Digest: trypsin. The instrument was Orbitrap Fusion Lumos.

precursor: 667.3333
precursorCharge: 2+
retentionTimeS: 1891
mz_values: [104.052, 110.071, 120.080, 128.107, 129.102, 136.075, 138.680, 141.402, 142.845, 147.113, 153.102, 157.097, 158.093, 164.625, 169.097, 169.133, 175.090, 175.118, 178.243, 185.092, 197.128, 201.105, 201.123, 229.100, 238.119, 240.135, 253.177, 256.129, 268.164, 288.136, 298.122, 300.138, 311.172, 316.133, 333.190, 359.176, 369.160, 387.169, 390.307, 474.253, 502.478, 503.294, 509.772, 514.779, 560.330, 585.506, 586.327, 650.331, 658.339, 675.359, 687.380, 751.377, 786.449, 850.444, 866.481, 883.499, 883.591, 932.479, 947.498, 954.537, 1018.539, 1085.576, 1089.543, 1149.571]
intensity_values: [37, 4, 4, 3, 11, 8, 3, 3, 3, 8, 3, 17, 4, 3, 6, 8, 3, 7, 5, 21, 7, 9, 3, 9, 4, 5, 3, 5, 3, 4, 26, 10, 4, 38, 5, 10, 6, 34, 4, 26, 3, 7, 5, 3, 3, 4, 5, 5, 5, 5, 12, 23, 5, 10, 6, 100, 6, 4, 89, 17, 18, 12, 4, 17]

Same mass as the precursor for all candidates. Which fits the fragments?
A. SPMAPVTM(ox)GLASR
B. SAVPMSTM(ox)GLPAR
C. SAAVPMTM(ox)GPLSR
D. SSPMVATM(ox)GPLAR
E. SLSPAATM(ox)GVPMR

The answer is A.

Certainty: firm
Peak identities: y(1) 175.118 | y(3) 333.190 | y(5) 503.294 | y(6) 650.331 | y(7) 751.377 | y(8) 850.444 | y(9) 947.498 | y(9) 2+ 474.253 | y(10) 1018.539 | y(10) 2+ 509.772 | y(11) 1149.571 | b(2) 185.092 | b(3) 316.133 | b(4) 387.169 | y(1)-NH3 158.093 | y(6)-CH4SO 586.327 | y(7)-CH4SO 687.380 | y(8)-CH4SO 786.449 | y(9)-CH4SO 883.499 | y(10)-CH4SO 954.537 | y(11)-CH4SO 1085.576 | b(3)-H2O 298.122 | b(4)-H2O 369.160 | a(2) 157.097 | a(3) 288.136 | a(4) 359.176 | internal AP 169.097 | internal PV-CO 169.133 | internal PV 197.128 | internal PM-CO 201.105 | internal VT 201.123 | internal PM 229.100 | internal APV 268.164 | internal PMA 300.138 | immonium M 104.052